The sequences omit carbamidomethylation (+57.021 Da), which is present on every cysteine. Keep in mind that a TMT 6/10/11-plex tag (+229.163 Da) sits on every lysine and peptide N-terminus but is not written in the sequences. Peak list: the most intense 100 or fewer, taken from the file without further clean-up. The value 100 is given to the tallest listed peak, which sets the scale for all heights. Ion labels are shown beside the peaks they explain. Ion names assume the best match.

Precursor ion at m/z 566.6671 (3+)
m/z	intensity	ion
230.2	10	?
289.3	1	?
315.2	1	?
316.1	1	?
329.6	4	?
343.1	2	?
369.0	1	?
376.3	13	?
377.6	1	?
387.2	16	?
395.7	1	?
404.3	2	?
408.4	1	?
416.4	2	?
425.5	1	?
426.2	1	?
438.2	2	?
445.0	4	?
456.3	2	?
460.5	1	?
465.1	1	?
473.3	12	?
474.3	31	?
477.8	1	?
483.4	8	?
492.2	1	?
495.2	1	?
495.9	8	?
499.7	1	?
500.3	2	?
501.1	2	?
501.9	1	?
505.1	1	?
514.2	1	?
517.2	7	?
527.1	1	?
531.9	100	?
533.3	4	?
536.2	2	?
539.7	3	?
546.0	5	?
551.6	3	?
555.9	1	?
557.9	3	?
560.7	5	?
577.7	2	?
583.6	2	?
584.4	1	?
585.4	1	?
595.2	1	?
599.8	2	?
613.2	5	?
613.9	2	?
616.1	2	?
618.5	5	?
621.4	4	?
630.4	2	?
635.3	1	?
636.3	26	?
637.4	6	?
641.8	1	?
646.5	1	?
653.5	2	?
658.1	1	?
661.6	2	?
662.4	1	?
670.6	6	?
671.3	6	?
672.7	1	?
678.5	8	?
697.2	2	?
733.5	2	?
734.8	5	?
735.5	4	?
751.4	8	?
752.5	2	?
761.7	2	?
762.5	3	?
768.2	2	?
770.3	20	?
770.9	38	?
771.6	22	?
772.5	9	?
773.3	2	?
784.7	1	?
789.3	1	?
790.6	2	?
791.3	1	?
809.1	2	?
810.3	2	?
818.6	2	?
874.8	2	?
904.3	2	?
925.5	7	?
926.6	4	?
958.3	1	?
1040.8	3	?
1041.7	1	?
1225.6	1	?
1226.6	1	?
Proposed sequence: unknown
Observed mass: 1696.979 Da

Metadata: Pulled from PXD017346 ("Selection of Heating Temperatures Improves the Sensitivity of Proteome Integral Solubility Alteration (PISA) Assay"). The analysed material came from Homo sapiens. The study evaluates how the choice of heating temperatures affects the sensitivity of the proteome integral solubility alteration (PISA) thermal shift assay. Human cell line lysate was treated with a ligand (here 10 mM NAD) or control, heated at selected temperatures (52 and 54 °C), and the soluble fractions were compared by TMT-based quantitative proteomics. Conditions of this sample: material: cell line lysate. Protease used: trypsin. The peptide ions were fragmented by CID; the mass spectrometer was Orbitrap Fusion. MS2 resolution: low (0.5 m/z tolerance).